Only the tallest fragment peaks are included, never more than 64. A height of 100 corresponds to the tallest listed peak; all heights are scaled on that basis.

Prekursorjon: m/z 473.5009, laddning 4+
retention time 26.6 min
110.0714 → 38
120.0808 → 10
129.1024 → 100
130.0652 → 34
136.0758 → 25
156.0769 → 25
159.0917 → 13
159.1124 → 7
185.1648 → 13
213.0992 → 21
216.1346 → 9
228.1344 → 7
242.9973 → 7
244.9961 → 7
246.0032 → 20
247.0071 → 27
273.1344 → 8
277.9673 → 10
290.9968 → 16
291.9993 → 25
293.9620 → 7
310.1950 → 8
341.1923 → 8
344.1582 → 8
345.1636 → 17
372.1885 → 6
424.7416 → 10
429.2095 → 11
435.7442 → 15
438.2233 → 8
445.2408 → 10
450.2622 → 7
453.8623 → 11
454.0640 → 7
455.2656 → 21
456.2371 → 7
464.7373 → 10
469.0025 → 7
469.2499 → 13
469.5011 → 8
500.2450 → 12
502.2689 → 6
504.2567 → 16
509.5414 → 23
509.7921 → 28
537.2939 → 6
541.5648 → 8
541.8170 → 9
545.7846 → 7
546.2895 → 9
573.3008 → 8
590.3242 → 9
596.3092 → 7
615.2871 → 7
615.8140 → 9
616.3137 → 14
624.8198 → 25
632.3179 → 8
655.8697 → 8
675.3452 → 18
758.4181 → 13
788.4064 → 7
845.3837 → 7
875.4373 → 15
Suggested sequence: KLNWTGTSKSGVQYKGH
Match confidence: secure
Next best: none
PTMs: none
Molecular formula: C84H131N25O25
Theoretical neutral mass: 1889.9748 Da
Matched intensity: 36%
Bond coverage: 12 of 16
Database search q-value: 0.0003
Source protein: Activator of 90 kDa heat shock protein ATPase homolog 1 (AHSA1, O95433)
Protein positions: 86-102
Organism: Homo sapiens
Observed mass: 1889.974 Da
Stretches of unproven order: K1-W4, G11-V12
Annotated peaks:
110.0714 → 38 Imm-H
120.0808 → 10 ?
129.1024 → 100 ?
130.0652 → 34 ?
136.0758 → 25 Imm-Y
156.0769 → 25 y1
159.0917 → 13 Imm-W
159.1124 → 7 ?
185.1648 → 13 ?
213.0992 → 21 y2
216.1346 → 9 ?
228.1344 → 7 ?
242.9973 → 7 ?
244.9961 → 7 ?
246.0032 → 20 ?
247.0071 → 27 ?
273.1344 → 8 ?
277.9673 → 10 ?
290.9968 → 16 ?
291.9993 → 25 ?
293.9620 → 7 ?
310.1950 → 8 ?
341.1923 → 8 y3
344.1582 → 8 ?
345.1636 → 17 ?
372.1885 → 6 int. SGVQ
424.7416 → 10 ?
429.2095 → 11 ?
435.7442 → 15 ?
438.2233 → 8 y8 2+
445.2408 → 10 ?
450.2622 → 7 ?
453.8623 → 11 ?
454.0640 → 7 ?
455.2656 → 21 ?
456.2371 → 7 ?
464.7373 → 10 ?
469.0025 → 7 p-H2O 4+
469.2499 → 13 p-NH3 4+
469.5011 → 8 p-NH3 4+ isotope
500.2450 → 12 ?
502.2689 → 6 y9 2+
504.2567 → 16 y4
509.5414 → 23 ?
509.7921 → 28 ?
537.2939 → 6 ?
541.5648 → 8 ?
541.8170 → 9 ?
545.7846 → 7 y10 2+
546.2895 → 9 y10 2+ isotope
573.3008 → 8 ?
590.3242 → 9 ?
596.3092 → 7 y11 2+
615.2871 → 7 y5-NH3
615.8140 → 9 y12-H2O 2+
616.3137 → 14 y12-NH3 2+
624.8198 → 25 y12 2+
632.3179 → 8 y5
655.8697 → 8 ?
675.3452 → 18 y13 2+
758.4181 → 13 ?
788.4064 → 7 y7
845.3837 → 7 ?
875.4373 → 15 y8

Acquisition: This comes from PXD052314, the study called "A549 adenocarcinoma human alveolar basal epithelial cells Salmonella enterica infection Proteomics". Species listed for the study: Escherichia coli and Homo sapiens. The sample: strain: A549; material: cells. The samples were not digested with a protease. Instrument used: Orbitrap Exploris 480. Fragmentation used: HCD.